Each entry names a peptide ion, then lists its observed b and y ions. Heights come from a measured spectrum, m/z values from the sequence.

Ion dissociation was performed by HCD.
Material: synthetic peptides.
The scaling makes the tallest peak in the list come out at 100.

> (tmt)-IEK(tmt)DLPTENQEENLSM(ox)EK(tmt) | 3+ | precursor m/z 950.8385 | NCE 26
343.25[6] [b1] / 376.28[20] [y1] / 415.28[2] [b3++] / 472.30[10] [b2] / 472.79[100] [b4++] / 505.32[14] [y2] / 529.34[31] [b5++] / 577.86[6] [b6++]
628.39[6] [b7++] / 652.35[10] [y3] / 692.91[18] [b8++] / 739.39[35] [y4] / 749.93[14] [b9++] / 813.96[22] [b10++] / 852.47[10] [y5] / 878.48[24] [b11++]
897.42[4] [y13++] / 943.00[29] [b12++] / 966.51[14] [y6] / 1000.02[18] [b13++] / 1056.56[16] [b14++] / 1095.56[6] [y7] / 1100.08[4] [b15++] / 1224.60[6] [y8]
1384.81[2] [b8] / 1466.70[4] [y10]

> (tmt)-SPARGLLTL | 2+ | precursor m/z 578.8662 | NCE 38
132.10[22] [y1] / 233.15[98] [y2] / 317.20[100] [b1] / 321.20[57] [b4++] / 346.23[5] [y3] / 349.71[21] [b5++] / 406.25[30] [b6++] / 462.80[59] [b7++]
485.29[15] [b3] / 513.32[92] [b8++] / 641.39[3] [b4] / 672.44[3] [y6] / 811.50[5] [b6] / 840.53[70] [y8] / 924.58[8] [b7] / 1025.63[2] [b8]

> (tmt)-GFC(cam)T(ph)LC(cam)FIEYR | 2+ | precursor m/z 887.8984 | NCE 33
175.12[33] [y1] / 287.19[17] [b1] / 338.18[100] [y2] / 434.26[24] [b2] / 467.22[14] [y3] / 580.31[7] [y4] / 594.29[14] [b3] / 727.38[14] [y5]
1000.49[44] [y7] / 1048.42[6] [b6] / 1195.49[5] [b7]

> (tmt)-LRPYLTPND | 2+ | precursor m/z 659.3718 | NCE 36
134.04[2] [y1] / 248.09[33] [y2] / 343.25[11] [b1] / 345.14[100] [y3] / 380.24[9] [b4++] / 436.78[13] [b5++] / 446.19[13] [y4] / 487.31[38] [b6++]
499.36[13] [b2] / 535.83[12] [b7++] / 592.85[35] [b8++] / 759.47[7] [b4] / 872.56[13] [b5] / 973.60[32] [b6]

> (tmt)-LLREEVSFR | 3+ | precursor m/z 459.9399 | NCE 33
175.12[71] [y1] / 306.72[41] [b3++] / 322.19[18] [y2] / 343.25[41] [b1] / 371.24[18] [b4++] / 409.22[94] [y3] / 435.77[76] [b5++] / 456.34[47] [b2]
485.30[24] [b6++] / 508.29[71] [y4] / 518.28[18] [y8++] / 528.82[100] [b7++] / 602.35[41] [b8++] / 637.33[35] [y5] / 766.37[29] [y6]